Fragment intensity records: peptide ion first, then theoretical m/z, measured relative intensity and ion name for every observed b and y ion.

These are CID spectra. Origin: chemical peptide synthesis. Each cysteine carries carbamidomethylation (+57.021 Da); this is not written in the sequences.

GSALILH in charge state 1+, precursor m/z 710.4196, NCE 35
216.0979/10 b3,
269.1608/619 y2,
329.1819/270 b4,
382.2449/210 y3,
442.2660/999 b5,
495.3289/80 y4,
555.3501/689 b6,
566.3661/80 y5,
653.3981/20 y6

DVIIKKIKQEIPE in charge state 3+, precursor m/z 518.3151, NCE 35
215.1026/62 b2,
245.1132/422 y2,
328.1867/41 b3,
441.2708/21 b4,
469.8235/62 b8++,
556.8373/10 y9++,
598.3741/41 b10++,
613.3793/124 y10++,
654.9161/999 b11++,
669.9214/258 y11++,
703.4425/41 b12++

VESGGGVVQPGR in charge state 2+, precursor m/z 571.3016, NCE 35
175.1190/30 y1,
229.1183/140 b2,
232.1404/10 y2,
316.1503/50 b3,
328.1979/10 y6++,
329.1932/999 y3,
373.1718/20 b4,
385.2194/20 y8++,
430.1932/30 b5,
457.2518/889 y4,
487.2147/70 b6,
521.7675/70 y11++,
556.3202/919 y5,
586.2831/330 b7,
655.3886/110 y6,
685.3515/360 b8,
712.4100/200 y7,
769.4315/180 y8,
813.4101/639 b9,
826.4530/210 y9,
913.4850/629 y10,
967.4843/20 b11

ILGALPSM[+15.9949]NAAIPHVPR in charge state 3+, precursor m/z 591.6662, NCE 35
227.1754/50 b2,
272.1717/40 y2,
284.1969/30 b3,
303.1795/30 y5++,
355.2340/120 b4,
359.7216/10 y6++,
371.2401/20 y3,
395.2401/10 y7++,
430.7587/10 y8++,
468.3181/200 b5,
487.7802/10 y9++,
508.2990/10 y4,
561.2979/20 y10++,
565.3708/20 b6,
605.3518/120 y5,
652.4028/10 b7,
653.3403/999 y12++,
701.8792/40 b14++,
709.8823/200 y13++,
718.4359/20 y6,
745.4008/80 y14++,
751.4134/10 b15++,
773.9116/859 y15++,
789.4730/20 y7,
799.4382/10 b8,
830.4536/50 y16++,
1055.5554/20 b11

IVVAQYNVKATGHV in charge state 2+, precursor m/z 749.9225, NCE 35
213.1598/20 b2,
255.1452/30 y2,
312.1666/140 y3,
383.2653/50 b4,
413.2143/60 y4,
484.2514/120 y5,
494.7642/50 y9++,
511.3239/50 b5,
543.8190/10 b10++,
558.7935/50 y10++,
594.3428/509 b11++,
612.3464/260 y6,
643.8462/999 y12++,
674.3872/90 b6,
691.3830/539 b13++,
693.3804/120 y13++,
711.4148/80 y7,
788.4301/30 b7,
825.4577/280 y8,
887.4985/130 b8,
988.5211/430 y9,
1015.5935/20 b9,
1086.6306/70 b10,
1116.5796/190 y10,
1187.6167/290 y11,
1244.6997/60 b12,
1286.6852/100 y12

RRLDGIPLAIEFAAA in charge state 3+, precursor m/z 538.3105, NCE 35
356.2166/86 b6++,
461.2851/114 b8++,
496.8036/57 b9++,
508.2402/57 y5,
553.3456/143 b10++,
617.8669/86 b11++,
691.4012/114 b12++,
692.3614/86 y7,
726.9197/999 b13++,
762.4383/228 b14++

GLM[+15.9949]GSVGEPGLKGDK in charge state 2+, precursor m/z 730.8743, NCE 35
319.1612/98 y3,
447.2562/78 y4,
462.2017/59 b5,
543.7931/137 y11++,
560.3402/39 y5,
561.2701/59 b6,
572.3038/59 y12++,
600.3081/39 b13++,
617.3617/39 y6,
618.2916/39 b7,
645.8215/411 y13++,
702.3636/78 y14++,
714.4145/999 y7,
747.3342/78 b8,
843.4570/78 y8,
844.3869/39 b9,
900.4785/744 y9,
901.4084/313 b10,
999.5469/215 y10,
1014.4924/78 b11,
1086.5790/78 y11,
1142.5874/39 b12,
1143.6005/235 y12,
1314.6359/78 b14

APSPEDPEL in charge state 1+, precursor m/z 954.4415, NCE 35
358.1973/100 y3,
473.2242/70 y4,
482.2245/50 b5,
597.2515/999 b6,
699.3196/639 y6,
786.3516/180 y7,
823.3469/170 b8,
883.4044/40 y8

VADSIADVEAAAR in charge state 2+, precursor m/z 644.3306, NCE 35
246.1561/50 y2,
286.1397/40 b3,
317.1932/60 y3,
373.1718/40 b4,
388.2303/120 y4,
458.2484/140 y9++,
486.2558/200 b5,
517.2729/210 y5,
557.2930/150 b6,
559.2778/30 y11++,
594.7964/20 y12++,
616.3413/130 y6,
672.3199/50 b7,
731.3682/310 y7,
771.3883/90 b8,
802.4053/999 y8,
900.4309/70 b9,
915.4894/110 y9,
971.4680/50 b10,
1002.5214/60 y10,
1042.5051/60 b11,
1113.5422/40 b12,
1117.5483/80 y11

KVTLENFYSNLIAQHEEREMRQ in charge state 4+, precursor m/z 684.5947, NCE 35
360.1845/10 y5++,
416.7318/30 b7++,
424.7058/60 y6++,
434.2180/20 y3,
438.5387/30 y10+++,
442.3024/20 b4,
476.2334/50 y11+++,
489.2271/30 y7++,
498.2635/10 b8++,
513.9280/60 y12+++,
541.7795/30 b9++,
551.9424/50 y13+++,
557.7565/60 y8++,
563.2606/20 y4,
571.3450/40 b5,
580.9531/140 y14+++,
586.9773/10 b15+++,
598.8010/60 b10++,
621.7858/140 y9++,
629.9915/40 b16+++,
635.3075/90 y15+++,
655.3430/90 b11++,
657.3044/509 y10++,
673.0057/40 b17+++,
711.8850/20 b12++,
713.8464/999 y11++,
719.3617/70 y5,
722.3446/30 y17+++,
765.3588/50 y18+++,
768.0536/40 b19+++,
770.3884/210 y12++,
803.0535/120 y19+++,
827.4099/310 y13++,
832.4564/210 b7,
836.7360/170 y20+++,
848.4043/20 y6,
863.7675/549 b21+++,
869.7589/310 y21+++,
870.9260/629 y14++,
879.9623/30 b15++,
944.4836/90 b16++,
952.4576/220 y15++,
995.5197/70 b8,
1025.9918/40 y16++,
1082.5516/60 b9,
1147.5345/60 y18++,
1196.5946/70 b10,
1204.0765/20 y19++,
1309.6787/30 b11

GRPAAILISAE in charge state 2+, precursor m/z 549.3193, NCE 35
214.1299/13 b2,
219.0975/117 y2,
227.1321/13 b5++,
306.1296/363 y3,
340.2161/39 b7++,
382.2197/26 b4,
396.7581/246 b8++,
419.2137/260 y4,
440.2742/221 b9++,
453.2568/169 b5,
475.7927/480 b10++,
520.8086/39 y10++,
532.2977/169 y5,
566.3409/260 b6,
645.3818/65 y6,
679.4250/298 b7,
792.5090/999 b8,
879.5411/311 b9,
884.5088/65 y9,
950.5782/182 b10

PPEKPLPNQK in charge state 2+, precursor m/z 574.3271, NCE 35
195.1128/46 b2,
275.1714/61 y2,
324.1554/123 b3,
389.2143/31 y3,
412.7531/31 y7++,
437.2451/31 b8++,
452.2504/430 b4,
477.2744/31 y8++,
486.2671/430 y4,
501.2744/215 b9++,
525.8007/999 y9++,
599.3511/15 y5,
662.3872/430 b6,
696.4039/692 y6,
759.4399/31 b7,
824.4988/184 y7,
873.4828/138 b8,
953.5414/108 y8,
1001.5414/92 b9,
1050.5942/169 y9

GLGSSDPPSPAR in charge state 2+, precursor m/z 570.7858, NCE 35
171.1128/10 b2,
175.1190/20 y1,
228.1343/20 b3,
312.6768/50 y6++,
315.1663/40 b4,
343.2088/130 y3,
370.1903/30 y7++,
402.1983/40 b5,
413.7063/30 y8++,
430.2408/60 y4,
457.2223/70 y9++,
485.7331/160 y10++,
517.2253/509 b6,
527.2936/200 y5,
542.2751/120 y11++,
614.2780/30 b7,
624.3464/999 y6,
711.3308/30 b8,
739.3734/150 y7,
798.3629/120 b9,
826.4053/100 y8,
895.4156/10 b10,
913.4374/30 y9,
966.4527/30 b11,
970.4589/90 y10

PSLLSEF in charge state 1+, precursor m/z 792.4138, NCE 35
295.1288/20 y2,
298.1761/250 b3,
382.1609/70 y3,
411.2602/589 b4,
495.2449/90 y4,
498.2922/290 b5,
608.3290/150 y5,
627.3348/999 b6,
695.3610/30 y6